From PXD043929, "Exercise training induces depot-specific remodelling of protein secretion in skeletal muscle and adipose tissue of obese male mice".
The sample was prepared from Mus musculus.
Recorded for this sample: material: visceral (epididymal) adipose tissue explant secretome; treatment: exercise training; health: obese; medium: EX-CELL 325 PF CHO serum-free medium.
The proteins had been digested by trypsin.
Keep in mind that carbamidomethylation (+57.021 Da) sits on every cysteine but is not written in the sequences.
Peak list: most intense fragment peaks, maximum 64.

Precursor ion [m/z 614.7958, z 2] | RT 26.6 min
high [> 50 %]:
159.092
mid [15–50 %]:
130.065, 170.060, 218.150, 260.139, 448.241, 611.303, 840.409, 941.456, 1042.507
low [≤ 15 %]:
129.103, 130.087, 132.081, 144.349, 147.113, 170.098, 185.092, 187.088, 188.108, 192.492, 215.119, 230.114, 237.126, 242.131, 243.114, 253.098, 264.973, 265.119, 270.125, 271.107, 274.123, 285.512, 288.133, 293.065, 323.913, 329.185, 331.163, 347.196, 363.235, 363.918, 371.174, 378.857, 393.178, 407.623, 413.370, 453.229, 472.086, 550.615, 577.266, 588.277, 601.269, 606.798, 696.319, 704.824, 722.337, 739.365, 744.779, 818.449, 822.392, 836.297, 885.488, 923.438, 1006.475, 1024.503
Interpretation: WTTTQYTEAK, probability 0.99
Monoisotopic mass: 1227.5772 Da; Precursor mass error: -0.1 ppm; Matched intensity: 65%; Bond coverage: 9 of 9; Protein match: Dimethylglycine dehydrogenase, mitochondrial (Dmgdh, Q9DBT9); Position in protein: 428-437; Protein's organism: Mus musculus; Order not fixed by the main ion series: none
Annotation: {"y1-H2O": 129.103, "y1-NH3": 130.087, "y1": 147.113, "immonium W": 159.092, "y2": 218.150, "internal TQ": 230.114, "internal YT-CO": 237.126, "a2": 260.139, "internal YT": 265.119, "b2-H2O": 270.125, "b2": 288.133, "y3-H2O": 329.185, "internal TTQ": 331.163, "y3": 347.196, "b3-H2O": 371.174, "internal TQY": 393.178, "y4": 448.241, "b5-NH3": 601.269, "y5": 611.303, "y6-NH3": 722.337, "y6": 739.365, "y7-H2O": 822.392, "y7": 840.409, "y8-H2O": 923.438, "y8": 941.456, "y9-H2O": 1024.503, "y9": 1042.507}